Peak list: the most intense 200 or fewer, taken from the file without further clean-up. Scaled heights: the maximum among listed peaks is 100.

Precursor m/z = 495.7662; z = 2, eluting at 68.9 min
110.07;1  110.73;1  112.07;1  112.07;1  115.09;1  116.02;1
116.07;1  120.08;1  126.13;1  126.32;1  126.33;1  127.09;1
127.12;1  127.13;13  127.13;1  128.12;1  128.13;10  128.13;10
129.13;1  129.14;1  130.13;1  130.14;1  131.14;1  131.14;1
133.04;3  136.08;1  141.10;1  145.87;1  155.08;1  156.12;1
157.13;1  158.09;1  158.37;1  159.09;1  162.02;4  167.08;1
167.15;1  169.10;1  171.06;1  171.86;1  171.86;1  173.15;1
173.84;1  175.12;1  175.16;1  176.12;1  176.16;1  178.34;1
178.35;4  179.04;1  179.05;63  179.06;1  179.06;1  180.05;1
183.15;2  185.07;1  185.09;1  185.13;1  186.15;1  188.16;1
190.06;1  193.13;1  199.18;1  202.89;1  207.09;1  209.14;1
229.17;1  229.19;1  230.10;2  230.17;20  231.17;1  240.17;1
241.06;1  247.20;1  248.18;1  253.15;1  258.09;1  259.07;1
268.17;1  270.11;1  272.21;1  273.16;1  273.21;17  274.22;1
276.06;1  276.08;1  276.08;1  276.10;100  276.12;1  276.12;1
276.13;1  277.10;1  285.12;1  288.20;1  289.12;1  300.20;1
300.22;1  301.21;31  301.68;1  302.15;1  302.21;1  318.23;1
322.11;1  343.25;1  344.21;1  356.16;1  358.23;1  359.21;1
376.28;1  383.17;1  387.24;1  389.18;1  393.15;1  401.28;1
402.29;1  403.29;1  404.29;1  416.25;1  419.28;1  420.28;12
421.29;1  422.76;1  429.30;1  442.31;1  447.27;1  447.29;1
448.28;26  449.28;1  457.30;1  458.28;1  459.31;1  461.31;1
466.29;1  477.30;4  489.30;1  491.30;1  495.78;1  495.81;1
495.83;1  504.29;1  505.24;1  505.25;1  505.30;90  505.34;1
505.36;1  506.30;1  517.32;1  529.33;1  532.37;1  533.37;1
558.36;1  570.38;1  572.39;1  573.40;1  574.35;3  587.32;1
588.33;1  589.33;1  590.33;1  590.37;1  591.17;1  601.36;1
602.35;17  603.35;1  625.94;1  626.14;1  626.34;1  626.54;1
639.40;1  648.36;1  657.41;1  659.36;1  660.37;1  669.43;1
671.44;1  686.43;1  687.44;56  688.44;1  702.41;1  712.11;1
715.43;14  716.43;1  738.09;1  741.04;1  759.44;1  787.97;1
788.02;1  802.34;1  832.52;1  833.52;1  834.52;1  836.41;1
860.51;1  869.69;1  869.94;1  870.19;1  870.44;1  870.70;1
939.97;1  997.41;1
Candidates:
1. [TMT6plex]-AFGPLPC[Carbamidomethyl] - 99%
Mods: a TMT 6/10/11-plex tag on the N-terminus and carbamidomethylation on C7; Formula: C43[13C]4H72N9[15N]O11S; Monoisotopic mass: 989.5207 Da; Precursor mass error: -2.9 ppm; Share of listed intensity explained: 89%; Backbone bonds with an ion: 6 of 6; Protein: Chordin-like protein 2 (CHRDL2, Q6WN34); Residues: 271-277; Organism: Homo sapiens; Measured neutral mass: 989.518 Da; Order not fixed by the main ion series: none
Ions assigned:
ion	m/z
imm. F	120.08
tag reporter	126.13
GP-CO internal	127.09
tag reporter	127.12
tag reporter	127.13
tag reporter	127.13
tag reporter	128.12
tag reporter	128.13
tag reporter	128.13
tag reporter	129.13
tag reporter	129.14
tag reporter	130.13
tag reporter	130.14
tag reporter	131.14
tag reporter	131.14
imm. C(cam)	133.04
GP internal	155.08
y1+	179.05
y1+ isotope	180.05
tag ion	230.17
tag ion isotope	231.17
y2-H2O+	258.09
GPL internal	268.17
a1+	273.21
a1+ isotope	274.22
y2+	276.10
b1+	301.21
FGP internal	302.15
b1+ isotope	302.21
y3+	389.18
a2+	420.28
a2+ isotope	421.29
b2+	448.28
b2+ isotope	449.28
a3+	477.30
b3+	505.30
b3+ isotope	506.30
a4+	574.35
b4+	602.35
b4+ isotope	603.35
a5+	687.44
a5+ isotope	688.44
b5+	715.43
b5+ isotope	716.43

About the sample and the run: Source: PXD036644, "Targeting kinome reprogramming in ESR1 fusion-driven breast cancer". The study covers Homo sapiens and Mus musculus. enzyme=trypsin. Spectra were recorded on LTQ Orbitrap using HCD fragmentation.